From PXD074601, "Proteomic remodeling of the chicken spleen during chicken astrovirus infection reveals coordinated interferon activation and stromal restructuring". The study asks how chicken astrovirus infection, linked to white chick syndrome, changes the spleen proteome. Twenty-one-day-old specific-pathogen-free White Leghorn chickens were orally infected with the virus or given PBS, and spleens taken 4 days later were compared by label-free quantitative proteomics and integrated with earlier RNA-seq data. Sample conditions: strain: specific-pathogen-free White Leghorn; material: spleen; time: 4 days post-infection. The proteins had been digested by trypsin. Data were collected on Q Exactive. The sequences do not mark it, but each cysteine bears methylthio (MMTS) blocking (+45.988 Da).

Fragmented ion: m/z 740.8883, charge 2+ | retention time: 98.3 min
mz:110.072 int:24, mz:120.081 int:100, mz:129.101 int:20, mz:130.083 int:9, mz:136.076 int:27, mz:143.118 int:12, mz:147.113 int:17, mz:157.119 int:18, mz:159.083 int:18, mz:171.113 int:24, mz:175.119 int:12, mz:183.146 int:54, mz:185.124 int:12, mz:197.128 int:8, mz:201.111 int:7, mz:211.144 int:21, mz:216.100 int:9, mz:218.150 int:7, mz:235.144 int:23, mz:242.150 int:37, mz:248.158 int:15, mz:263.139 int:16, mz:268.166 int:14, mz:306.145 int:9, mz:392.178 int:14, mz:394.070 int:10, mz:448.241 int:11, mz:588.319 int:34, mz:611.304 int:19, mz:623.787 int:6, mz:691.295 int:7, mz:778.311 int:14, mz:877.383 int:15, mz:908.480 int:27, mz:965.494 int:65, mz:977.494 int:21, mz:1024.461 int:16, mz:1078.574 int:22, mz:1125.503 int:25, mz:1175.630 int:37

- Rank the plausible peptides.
  TGFPLGPTVYAETK
Assignment confidence: 0.99

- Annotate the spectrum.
  120.081 imm(F), 129.101 y1-18, 136.076 imm(Y), 143.118 int LG-28, 147.113 y1, 171.113 int LG, 211.144 int PL, 235.144 int VY-28, 248.158 y2, 263.139 int VY, 268.166 int PLG, 306.145 b3, 448.241 y4, 588.319 y11(2+), 611.304 y5, 908.480 y8, 965.494 y9, 1078.574 y10, 1175.630 y11

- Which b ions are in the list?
  b3.